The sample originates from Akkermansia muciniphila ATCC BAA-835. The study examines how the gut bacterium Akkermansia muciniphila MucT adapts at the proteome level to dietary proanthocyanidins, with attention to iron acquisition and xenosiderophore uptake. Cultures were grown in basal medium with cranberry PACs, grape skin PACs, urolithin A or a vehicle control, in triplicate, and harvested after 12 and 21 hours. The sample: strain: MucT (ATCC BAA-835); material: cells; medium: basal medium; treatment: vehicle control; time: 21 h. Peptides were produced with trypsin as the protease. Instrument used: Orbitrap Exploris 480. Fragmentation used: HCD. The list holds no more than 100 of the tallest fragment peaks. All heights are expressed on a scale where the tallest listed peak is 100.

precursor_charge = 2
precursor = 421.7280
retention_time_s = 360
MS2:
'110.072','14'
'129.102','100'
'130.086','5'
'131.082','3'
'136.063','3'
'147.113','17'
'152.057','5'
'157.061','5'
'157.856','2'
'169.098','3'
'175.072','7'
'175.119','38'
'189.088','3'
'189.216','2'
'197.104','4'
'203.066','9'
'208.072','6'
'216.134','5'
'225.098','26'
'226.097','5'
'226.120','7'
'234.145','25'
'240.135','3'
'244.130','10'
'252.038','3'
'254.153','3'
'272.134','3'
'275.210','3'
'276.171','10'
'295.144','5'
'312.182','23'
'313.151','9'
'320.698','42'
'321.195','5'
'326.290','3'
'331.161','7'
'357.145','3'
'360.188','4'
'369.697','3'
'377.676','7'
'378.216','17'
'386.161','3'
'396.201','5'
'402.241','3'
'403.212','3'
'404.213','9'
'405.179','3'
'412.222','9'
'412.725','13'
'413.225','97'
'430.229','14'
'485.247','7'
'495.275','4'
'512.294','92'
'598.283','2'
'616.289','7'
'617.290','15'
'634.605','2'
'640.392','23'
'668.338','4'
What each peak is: 110.072 (immonium H); 175.072 (a2); 175.119 (y1); 203.066 (b2); 216.134 (internal-DK-CO); 244.130 (internal-DK); 312.182 (y2); 313.151 (b3-H2O); 320.698 (y5^2); 331.161 (b3); 369.697 (y6-NH3^2); 378.216 (y6^2); 396.201 (y3-NH3); 412.222 (b4-H2O); 412.725 (precursor-H2O^2); 413.225 (y3); 430.229 (b4); 512.294 (y4); 640.392 (y5); 668.338 (b6)
Best hit: SDKVTHR - very strong
Monoisotopic mass: 841.4406 Da | Share of listed intensity explained: 57% | Backbone bonds with an ion: 6 of 6 | Protein: Peptidase S15 (Amuc_1801, B2UN08) | Observed mass: 841.441 Da | Residues the ladder does not order: none